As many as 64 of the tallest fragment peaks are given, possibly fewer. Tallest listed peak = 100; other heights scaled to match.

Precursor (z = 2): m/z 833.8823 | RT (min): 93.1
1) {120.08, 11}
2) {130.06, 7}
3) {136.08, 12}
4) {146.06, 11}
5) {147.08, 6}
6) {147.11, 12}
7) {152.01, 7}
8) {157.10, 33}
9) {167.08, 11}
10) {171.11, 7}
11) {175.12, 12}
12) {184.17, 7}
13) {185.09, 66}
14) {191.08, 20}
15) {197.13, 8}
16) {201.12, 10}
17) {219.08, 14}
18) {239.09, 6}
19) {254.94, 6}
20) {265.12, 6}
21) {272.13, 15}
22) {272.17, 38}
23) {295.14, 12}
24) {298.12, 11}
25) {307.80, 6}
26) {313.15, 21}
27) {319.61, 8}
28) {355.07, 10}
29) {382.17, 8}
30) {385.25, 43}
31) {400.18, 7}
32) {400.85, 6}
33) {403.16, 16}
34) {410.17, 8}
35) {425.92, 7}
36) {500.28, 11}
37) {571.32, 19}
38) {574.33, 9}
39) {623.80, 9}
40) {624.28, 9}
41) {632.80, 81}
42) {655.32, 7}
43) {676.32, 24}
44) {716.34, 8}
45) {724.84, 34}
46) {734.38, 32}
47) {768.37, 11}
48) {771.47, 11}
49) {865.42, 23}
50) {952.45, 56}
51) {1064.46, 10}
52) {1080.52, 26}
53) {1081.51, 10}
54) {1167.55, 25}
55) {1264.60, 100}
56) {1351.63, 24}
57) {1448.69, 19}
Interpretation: MSPSPSQSMYADIPR
Reliability: very high
Monoisotopic mass: 1665.7491 Da
Error: +0.6 ppm
Bonds covered: 14 of 14
Precursor neutral mass: 1665.750 Da
Order not shown by the fragments: none
Marked peaks:
* 175.12 = y1
* 272.17 = y2
* 385.25 = y3
* 500.28 = y4
* 571.32 = y5
* 734.38 = y6
* 865.42 = y7
* 952.45 = y8
* 1080.52 = y9
* 1167.55 = y10
* 1264.60 = y11
* 632.80 = y11 2+
* 1351.63 = y12
* 676.32 = y12 2+
* 1448.69 = y13
* 724.84 = y13 2+
* 768.37 = y14 2+
* 219.08 = b2
* 403.16 = b4
* 623.80 = y11-H2O 2+
* 624.28 = y11-NH3 2+
* 716.34 = y13-NH3 2+
* 298.12 = b3-H2O
* 191.08 = a2
* 157.10 = internal SP-CO
* 167.08 = internal SP-H2O
* 185.09 = internal SP
* 272.13 = internal SPS
* 295.14 = internal PSQ-H2O
* 313.15 = internal PSQ
* 400.18 = internal SPSQ
* 136.08 = immonium Y

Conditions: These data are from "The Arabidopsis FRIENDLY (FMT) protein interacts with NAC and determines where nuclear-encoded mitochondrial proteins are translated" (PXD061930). Sample origin: Arabidopsis thaliana. Protein digestion was performed with trypsin. Mass spectrometer: Q Exactive Plus.